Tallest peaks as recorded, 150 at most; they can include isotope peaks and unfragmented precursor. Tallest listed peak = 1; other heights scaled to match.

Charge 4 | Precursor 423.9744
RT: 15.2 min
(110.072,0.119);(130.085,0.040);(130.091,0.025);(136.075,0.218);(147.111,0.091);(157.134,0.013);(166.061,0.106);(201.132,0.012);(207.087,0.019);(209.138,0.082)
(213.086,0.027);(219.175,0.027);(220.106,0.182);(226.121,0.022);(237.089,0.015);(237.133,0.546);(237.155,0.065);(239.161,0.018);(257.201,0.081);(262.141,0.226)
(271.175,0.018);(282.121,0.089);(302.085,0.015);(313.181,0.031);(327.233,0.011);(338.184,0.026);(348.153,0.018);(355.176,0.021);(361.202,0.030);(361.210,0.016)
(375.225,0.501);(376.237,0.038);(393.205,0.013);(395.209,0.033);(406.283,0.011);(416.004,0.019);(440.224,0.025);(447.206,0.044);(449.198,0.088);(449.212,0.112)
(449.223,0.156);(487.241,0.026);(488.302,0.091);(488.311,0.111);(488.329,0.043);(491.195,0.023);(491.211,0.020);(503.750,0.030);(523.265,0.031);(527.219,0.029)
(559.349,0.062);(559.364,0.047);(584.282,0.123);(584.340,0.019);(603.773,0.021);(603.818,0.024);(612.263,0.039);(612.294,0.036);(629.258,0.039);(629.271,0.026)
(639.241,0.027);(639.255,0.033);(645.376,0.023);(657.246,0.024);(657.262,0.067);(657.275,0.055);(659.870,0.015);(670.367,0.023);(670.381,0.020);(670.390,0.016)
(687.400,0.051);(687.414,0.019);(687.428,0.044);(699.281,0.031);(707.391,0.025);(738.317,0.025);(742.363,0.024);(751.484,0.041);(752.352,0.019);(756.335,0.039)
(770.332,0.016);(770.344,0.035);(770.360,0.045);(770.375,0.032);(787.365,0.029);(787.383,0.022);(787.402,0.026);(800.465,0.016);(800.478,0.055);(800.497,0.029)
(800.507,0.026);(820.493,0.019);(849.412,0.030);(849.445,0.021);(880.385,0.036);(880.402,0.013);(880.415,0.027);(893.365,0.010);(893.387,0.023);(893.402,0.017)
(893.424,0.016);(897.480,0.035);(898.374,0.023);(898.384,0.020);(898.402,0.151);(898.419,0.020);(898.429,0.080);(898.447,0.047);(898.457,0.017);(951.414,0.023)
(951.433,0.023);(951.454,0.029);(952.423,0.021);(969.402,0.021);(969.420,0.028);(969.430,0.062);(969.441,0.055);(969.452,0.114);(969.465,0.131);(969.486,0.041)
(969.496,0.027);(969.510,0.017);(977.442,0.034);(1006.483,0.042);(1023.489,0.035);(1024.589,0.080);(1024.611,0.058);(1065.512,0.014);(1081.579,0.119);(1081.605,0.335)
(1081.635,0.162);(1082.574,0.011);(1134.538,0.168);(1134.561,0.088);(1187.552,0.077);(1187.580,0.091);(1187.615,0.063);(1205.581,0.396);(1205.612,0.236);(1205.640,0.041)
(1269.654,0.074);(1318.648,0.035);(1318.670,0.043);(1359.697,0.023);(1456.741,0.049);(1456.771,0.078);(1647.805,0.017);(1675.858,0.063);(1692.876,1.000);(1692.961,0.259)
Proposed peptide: VHPDYGSHIQALLDK
Probability correct: 0.99
Mods: none
Elemental formula: C76H117N21O23
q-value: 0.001
Residues whose order the peaks leave open: V1-H2
Peaks accounted for: 110.072 -> Imm-H; 130.085 -> y1-NH3; 136.075 -> Imm-Y; 147.111 -> y1; 209.138 -> a2; 237.133 -> b2; 262.141 -> y2; 271.175 -> y5-H2O++; 282.121 -> internal-GSH; 313.181 -> y8+++; 338.184 -> internal-SHI; 361.202 -> y10+++; 375.225 -> y3; 440.224 -> b12+++; 447.206 -> b8++; 449.212 -> b4; 488.311 -> y4; 503.750 -> b9++; 559.349 -> y5; 657.262 -> internal-PDYGSH; 670.381 -> y6-NH3; 687.400 -> y6; 738.317 -> b7-H2O; 756.335 -> b7; 800.497 -> y7; 893.387 -> b8; 1006.483 -> b9; 1024.589 -> y9; 1081.605 -> y10; 1134.538 -> b10; 1187.552 -> b11-H2O; 1205.581 -> b11; 1318.648 -> b12; 1359.697 -> y12; 1456.741 -> y13; 1692.876 -> precursor

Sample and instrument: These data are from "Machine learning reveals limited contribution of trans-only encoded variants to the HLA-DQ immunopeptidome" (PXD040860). Organism: Homo sapiens. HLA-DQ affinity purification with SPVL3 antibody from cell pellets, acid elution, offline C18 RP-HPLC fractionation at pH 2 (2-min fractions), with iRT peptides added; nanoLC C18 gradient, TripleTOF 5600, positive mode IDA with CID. Protease: none. The instrument in this experiment was TripleTOF 5600.